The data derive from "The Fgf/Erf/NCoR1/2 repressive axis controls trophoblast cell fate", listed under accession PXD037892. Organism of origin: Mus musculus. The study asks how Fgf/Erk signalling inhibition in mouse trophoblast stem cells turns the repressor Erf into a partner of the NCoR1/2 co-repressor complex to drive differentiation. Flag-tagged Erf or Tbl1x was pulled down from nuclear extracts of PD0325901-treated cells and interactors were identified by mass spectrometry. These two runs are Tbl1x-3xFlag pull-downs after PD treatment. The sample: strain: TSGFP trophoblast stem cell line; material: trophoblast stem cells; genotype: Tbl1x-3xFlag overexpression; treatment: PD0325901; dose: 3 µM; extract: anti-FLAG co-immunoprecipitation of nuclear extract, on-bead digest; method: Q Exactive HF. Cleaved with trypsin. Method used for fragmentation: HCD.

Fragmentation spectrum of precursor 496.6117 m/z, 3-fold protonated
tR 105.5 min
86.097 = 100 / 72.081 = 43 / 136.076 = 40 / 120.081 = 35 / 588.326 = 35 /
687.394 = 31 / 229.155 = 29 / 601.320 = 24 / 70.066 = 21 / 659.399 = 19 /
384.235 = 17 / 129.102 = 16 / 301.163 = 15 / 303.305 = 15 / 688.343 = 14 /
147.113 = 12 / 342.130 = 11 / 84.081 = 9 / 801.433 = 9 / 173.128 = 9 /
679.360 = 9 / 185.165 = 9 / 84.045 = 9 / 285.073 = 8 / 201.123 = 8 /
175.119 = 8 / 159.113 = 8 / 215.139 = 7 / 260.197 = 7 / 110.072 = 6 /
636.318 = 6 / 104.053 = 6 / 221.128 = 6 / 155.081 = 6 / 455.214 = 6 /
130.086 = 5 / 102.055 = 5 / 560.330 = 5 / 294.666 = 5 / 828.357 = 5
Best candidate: RVQFGVLSPDELK
Confidence: near certain
Mods: none; Matched intensity: 71%; Bond coverage: 6 of 12; Source protein: DNA-directed RNA polymerase II subunit RPB1 (Polr2a, P08775); Position in protein: 20-32; Protein's organism: Mus musculus; Order taken from the database: R1-Q3, F4-G5, L7-S8, P9-E11
Peak annotations: imm P (70.066) | imm V (72.081) | imm E-H2O (84.045) | imm K-NH3 (84.081) | imm L/I (86.097) | imm E (102.055) | b2-NH3++ (120.081) | y1-H2O (129.102) | y1-NH3 (130.086) | y1 (147.113) | int LS-CO (173.128) | int LS (201.123) | y2 (260.197) | b5++ (294.666) | y5++ (301.163) | int PDE (342.130) | b3 (384.235) | int PDEL (455.214) | a5 (560.330) | b5 (588.326) | y5 (601.320) | a6 (659.399) | b6 (687.394) | y7 (801.433)